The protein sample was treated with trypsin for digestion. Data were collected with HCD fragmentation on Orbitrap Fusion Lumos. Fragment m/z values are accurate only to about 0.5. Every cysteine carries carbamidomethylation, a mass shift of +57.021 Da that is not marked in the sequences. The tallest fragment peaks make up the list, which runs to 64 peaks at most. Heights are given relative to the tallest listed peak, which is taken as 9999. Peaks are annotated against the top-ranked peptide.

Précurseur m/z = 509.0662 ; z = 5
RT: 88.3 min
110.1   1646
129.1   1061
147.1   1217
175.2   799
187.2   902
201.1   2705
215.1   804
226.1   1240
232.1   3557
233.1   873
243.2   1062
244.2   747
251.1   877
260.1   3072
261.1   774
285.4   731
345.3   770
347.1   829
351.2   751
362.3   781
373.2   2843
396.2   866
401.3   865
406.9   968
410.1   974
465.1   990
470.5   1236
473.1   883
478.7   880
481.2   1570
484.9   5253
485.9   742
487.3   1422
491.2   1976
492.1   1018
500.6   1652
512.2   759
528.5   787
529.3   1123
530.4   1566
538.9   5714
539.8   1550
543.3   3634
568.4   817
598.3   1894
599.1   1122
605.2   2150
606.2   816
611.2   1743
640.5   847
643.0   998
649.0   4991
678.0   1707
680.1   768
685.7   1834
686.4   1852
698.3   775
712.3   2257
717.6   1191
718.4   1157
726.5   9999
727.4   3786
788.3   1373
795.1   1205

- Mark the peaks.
  175.2 y1 +R, 401.3 y3 +LL, 698.3 y5 +CH, 406.9 y6²⁺ +N, 528.5 y8²⁺ +DK, 678.0 y11²⁺ +GLE, 726.5 y12²⁺ +P, 484.9 y12³⁺, 795.1 y13²⁺ +H, 611.2 y15³⁺ +EL, 260.1 b2 +CV, 373.2 b3 +L, 598.3 b5 +PQ, 232.1 a2, 345.3 a3, 649.0 y16³⁺ or y10²⁺, 110.1 immonium H

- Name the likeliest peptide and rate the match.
  CVLPQLELHPGLEDKNCHLLR, 99%